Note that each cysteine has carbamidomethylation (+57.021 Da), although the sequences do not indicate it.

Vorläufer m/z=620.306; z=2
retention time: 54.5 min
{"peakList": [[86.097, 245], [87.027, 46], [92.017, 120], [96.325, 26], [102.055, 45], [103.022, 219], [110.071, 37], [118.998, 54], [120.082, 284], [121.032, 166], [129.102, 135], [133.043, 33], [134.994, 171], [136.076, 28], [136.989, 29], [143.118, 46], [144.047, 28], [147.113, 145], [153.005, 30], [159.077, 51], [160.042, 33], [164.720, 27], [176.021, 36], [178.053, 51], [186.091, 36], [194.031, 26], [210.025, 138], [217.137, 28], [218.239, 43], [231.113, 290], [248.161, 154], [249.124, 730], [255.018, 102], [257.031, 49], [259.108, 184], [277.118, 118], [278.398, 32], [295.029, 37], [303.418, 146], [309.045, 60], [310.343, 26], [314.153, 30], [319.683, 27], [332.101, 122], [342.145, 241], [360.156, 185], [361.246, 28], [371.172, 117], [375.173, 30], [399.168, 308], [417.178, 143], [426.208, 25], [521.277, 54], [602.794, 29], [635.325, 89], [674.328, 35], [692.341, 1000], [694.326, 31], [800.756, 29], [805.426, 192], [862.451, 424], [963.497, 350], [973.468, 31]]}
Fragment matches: 147.11 is y1 +K, 248.16 is y2 +T, 361.25 is y3 +L, 521.28 is y4 +C, 635.33 is y5 +N, 692.34 is y6 +G, 805.43 is y7 +L, 862.45 is y8 +G, 963.50 is y9 +T, 277.12 is b2 +EF, 129.10 is y1-H2O, 674.33 is y6-H2O, 259.11 is b2-H2O, 360.16 is b3-H2O, 417.18 is b4-H2O, 102.06 is a1, 249.12 is a2, 159.08 is internal-TG, 332.10 is internal-GNC, 375.17 is internal-CLT, 86.10 is Imm-L/I, 120.08 is Imm-F, 133.04 is Imm-C(cam)
What it could be:
1. EFTGLGNCLTK, 99%
Molecular formula: C53H86N14O18S
Calculated mass: 1238.5965 Da
Cleavages seen: 9 of 10
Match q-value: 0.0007
Protein's organism: Drosophila virilis
Neutral mass: 1238.597 Da
Stretches of unproven order: E1-F2

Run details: Sample from Drosophila virilis. Sample conditions: treatment: FLAG pull-down of MSL2vir-FLAG; extract: anti-FLAG affinity purification, on-bead tryptic digest. Digestion enzyme: trypsin. Acquisition details: instrument Q Exactive HF, fragmentation HCD.